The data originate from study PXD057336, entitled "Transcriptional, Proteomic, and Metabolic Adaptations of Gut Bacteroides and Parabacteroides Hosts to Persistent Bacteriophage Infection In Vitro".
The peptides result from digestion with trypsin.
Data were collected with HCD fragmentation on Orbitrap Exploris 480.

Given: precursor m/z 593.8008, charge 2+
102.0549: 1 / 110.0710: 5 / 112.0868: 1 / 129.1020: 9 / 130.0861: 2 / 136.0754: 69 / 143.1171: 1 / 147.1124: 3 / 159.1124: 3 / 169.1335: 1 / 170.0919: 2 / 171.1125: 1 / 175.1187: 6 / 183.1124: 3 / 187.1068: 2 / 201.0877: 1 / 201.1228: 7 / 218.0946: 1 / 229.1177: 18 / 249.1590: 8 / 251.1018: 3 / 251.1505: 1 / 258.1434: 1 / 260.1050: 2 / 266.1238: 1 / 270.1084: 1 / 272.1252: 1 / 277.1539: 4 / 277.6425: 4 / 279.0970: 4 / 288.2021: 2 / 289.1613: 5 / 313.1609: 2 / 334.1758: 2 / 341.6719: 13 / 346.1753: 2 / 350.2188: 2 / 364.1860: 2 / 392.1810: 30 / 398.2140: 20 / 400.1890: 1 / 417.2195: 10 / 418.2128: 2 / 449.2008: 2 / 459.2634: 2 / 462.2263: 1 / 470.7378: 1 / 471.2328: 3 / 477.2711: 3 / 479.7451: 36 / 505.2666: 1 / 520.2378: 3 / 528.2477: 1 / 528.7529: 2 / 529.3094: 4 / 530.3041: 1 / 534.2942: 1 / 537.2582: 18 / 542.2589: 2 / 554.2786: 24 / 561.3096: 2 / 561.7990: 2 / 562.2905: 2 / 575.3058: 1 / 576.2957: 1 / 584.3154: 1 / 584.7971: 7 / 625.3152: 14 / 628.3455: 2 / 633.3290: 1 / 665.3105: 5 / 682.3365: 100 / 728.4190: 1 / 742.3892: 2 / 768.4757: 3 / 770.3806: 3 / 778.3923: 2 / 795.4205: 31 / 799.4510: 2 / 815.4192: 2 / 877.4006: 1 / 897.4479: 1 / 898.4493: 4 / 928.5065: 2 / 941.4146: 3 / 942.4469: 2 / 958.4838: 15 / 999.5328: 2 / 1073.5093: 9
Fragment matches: 175.1187 y1 +R | 289.1613 y2 +N | 417.2195 y3 +Q | 554.2786 y4 +H | 625.3152 y5 +A | 313.1609 y5++ | 682.3365 y6 +G | 341.6719 y6++ | 795.4205 y7 +L | 398.2140 y7++ | 958.4838 y8 +Y | 479.7451 y8++ | 1073.5093 y9 +D | 537.2582 y9++ | 229.1177 b2 +LD | 392.1810 b3 +Y | 505.2666 b4 +L | 562.2905 b5 +G | 633.3290 b6 +A | 770.3806 b7 +H | 400.1890 y3-NH3 | 665.3105 y6-NH3 | 778.3923 y7-NH3 | 471.2328 y8-NH3++ | 201.1228 a2 | 364.1860 a3 | 477.2711 a4 | 534.2942 a5 | 742.3892 a7 | 584.7971 parent-H2O++ | 143.1171 LG-CO internal | 171.1125 LG internal | 249.1590 YL-CO internal | 251.1018 DY-CO internal | 266.1238 HQ internal | 277.1539 YL internal | 279.0970 DY internal | 334.1758 YLG internal | 449.2008 DYLG internal | 110.0710 immonium H | 112.0868 immonium R-NH3 | 136.0754 immonium Y
Call: LDYLGAHQNR - very high
Mods: none
Elemental formula: C51H79N17O16
Calculated monoisotopic mass: 1185.5891 Da
Share of listed intensity explained: 84%
Bond coverage: 9 of 9
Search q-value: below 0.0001
Measured neutral mass: 1185.587 Da
Residues whose order the peaks leave open: none